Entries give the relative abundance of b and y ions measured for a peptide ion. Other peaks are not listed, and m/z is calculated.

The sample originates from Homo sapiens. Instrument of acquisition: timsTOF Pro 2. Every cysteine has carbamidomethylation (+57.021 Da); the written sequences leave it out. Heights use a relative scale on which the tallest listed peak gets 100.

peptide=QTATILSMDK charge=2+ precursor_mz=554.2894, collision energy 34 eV
(262.14,100.0) (y2),
(301.15,46.0) (b3),
(393.18,39.3) (y3),
(480.21,62.0) (y4),
(593.30,61.3) (y5),
(628.37,41.3) (b6),
(706.38,7.3) (y6),
(807.43,40.7) (y7),
(878.47,44.7) (y8),
(979.51,16.0) (y9)

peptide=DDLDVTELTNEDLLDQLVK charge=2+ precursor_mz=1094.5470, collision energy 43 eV
(231.06,13.8) (b2),
(246.18,19.5) (y2),
(344.15,11.4) (b3),
(359.27,22.5) (y3),
(459.17,100.0) (b4),
(487.32,24.4) (y4),
(558.24,77.0) (b5),
(602.35,24.7) (y5),
(659.29,18.4) (b6),
(715.43,23.3) (y6),
(788.33,26.8) (b7),
(828.52,34.4) (y7),
(901.41,59.6) (b8),
(943.55,15.4) (y8),
(1002.46,14.9) (b9),
(1072.59,14.6) (y9),
(1116.51,10.0) (b10),
(1186.63,21.9) (y10),
(1245.55,11.9) (b11),
(1287.68,25.2) (y11),
(1360.58,14.6) (b12),
(1400.76,30.1) (y12),
(1473.66,23.3) (b13),
(1529.81,15.2) (y13),
(1630.85,16.5) (y14)

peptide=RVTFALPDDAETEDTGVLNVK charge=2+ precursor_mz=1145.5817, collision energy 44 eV
(360.22,65.7) (y3),
(473.31,100.0) (y4),
(575.33,90.0) (b5),
(688.41,41.4) (b6),
(730.45,72.9) (y7),
(1015.52,30.0) (b9),
(1275.64,35.7) (y12)

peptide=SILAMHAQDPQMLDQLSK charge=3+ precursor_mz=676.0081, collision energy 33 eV
(234.14,66.9) (y2),
(347.23,22.0) (y3),
(385.24,49.1) (b4),
(475.29,97.5) (y4),
(530.28,70.4) (y9²⁺),
(590.31,55.1) (y5),
(651.82,56.8) (y11²⁺),
(653.34,61.9) (b6),
(703.40,100.0) (y6),
(724.38,39.8) (b7),
(755.87,38.1) (y13²⁺),
(776.37,28.8) (b14²⁺),
(821.39,65.2) (y14²⁺),
(834.44,16.9) (y7),
(852.44,22.9) (b8),
(856.91,46.6) (y15²⁺),
(913.45,56.8) (y16²⁺),
(962.50,55.9) (y8),
(967.47,63.6) (b9),
(1059.55,39.8) (y9),
(1064.52,27.1) (b10),
(1174.58,7.6) (y10),
(1192.58,33.9) (b11),
(1302.64,44.1) (y11)